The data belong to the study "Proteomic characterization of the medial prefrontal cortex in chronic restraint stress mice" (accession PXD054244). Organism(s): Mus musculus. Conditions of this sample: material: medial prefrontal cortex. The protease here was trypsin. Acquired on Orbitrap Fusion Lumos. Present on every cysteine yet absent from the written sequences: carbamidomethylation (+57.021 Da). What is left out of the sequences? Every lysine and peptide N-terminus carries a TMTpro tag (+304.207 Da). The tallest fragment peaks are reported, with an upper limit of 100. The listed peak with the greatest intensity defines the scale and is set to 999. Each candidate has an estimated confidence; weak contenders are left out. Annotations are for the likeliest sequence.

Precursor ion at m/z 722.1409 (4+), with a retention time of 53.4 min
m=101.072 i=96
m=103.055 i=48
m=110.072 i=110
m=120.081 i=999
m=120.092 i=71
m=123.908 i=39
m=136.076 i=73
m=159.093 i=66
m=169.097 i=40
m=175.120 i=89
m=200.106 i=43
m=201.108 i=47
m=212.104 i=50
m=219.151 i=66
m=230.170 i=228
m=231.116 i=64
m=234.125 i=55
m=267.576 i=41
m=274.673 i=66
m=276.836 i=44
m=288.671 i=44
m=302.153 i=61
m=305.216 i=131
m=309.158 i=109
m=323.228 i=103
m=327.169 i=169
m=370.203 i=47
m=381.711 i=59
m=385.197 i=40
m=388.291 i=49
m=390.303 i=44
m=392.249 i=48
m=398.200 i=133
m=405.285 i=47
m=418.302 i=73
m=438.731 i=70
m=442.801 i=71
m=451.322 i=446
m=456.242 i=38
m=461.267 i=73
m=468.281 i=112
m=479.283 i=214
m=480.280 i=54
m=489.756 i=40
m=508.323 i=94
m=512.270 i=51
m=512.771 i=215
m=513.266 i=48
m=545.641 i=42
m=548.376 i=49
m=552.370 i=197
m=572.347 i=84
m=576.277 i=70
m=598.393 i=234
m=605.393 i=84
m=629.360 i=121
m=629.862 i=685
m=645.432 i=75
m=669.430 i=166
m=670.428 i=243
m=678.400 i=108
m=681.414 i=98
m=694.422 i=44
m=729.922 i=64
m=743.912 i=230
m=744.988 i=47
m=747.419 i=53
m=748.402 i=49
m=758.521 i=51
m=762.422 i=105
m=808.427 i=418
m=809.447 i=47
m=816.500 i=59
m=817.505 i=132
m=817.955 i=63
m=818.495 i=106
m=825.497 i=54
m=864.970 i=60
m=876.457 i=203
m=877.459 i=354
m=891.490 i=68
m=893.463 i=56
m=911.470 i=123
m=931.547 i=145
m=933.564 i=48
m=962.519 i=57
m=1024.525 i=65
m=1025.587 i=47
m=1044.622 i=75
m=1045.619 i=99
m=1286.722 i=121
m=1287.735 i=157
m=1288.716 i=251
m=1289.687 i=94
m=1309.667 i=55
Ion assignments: y1 at 451.322, y2 at 552.370, y3 at 681.414, y5 at 911.470, y5^2 at 456.242, b2^2 at 442.801, b3^2 at 508.323, b4^2 at 572.347, b5^2 at 629.862, b7^2 at 743.912, b8^2 at 808.427, b9^2 at 864.970, y5-H2O at 893.463, precursor^3 at 962.519, immonium Q at 101.072, immonium F at 120.081, whole tag at 305.216
Putative IDs:
  KFMQDPMEIFVDDETK [99%]
Calculated mass: 2884.5172 Da | Precursor error: +6.0 ppm | Share of listed intensity explained: 36% | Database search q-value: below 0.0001 | Source protein: Spliceosome RNA helicase Ddx39b (Ddx39b, Q9Z1N5) | Protein's organism: Mus musculus | Order not shown by the fragments: K1-F2, P6-M7, F10-V11